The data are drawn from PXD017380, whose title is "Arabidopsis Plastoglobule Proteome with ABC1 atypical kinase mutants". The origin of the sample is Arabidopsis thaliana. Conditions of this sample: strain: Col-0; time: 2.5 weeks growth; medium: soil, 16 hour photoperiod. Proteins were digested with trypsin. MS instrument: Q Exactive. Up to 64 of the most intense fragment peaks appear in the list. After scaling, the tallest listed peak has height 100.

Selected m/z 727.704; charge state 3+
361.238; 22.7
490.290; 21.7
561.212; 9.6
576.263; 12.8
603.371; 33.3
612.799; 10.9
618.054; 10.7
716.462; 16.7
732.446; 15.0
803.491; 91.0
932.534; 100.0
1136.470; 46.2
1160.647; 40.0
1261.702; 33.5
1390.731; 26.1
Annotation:
361.238 → y(3) +TLK
490.290 → y(4) +E
603.371 → y(5) +L
716.462 → y(6) +L
803.491 → y(7) +S
932.534 → y(8) +E
1160.647 → y(10) +DI
1261.702 → y(11) +T
1390.731 → y(12) +E
576.263 → b(5)
1136.470 → b(10)
Potential peptides:
* AEVFESQETDIESLLETLK [confident, 99%]
Theoretical neutral mass: 2180.0736 Da; Backbone bonds with an ion: 11 of 18; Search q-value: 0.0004; Precursor neutral mass: 2180.090 Da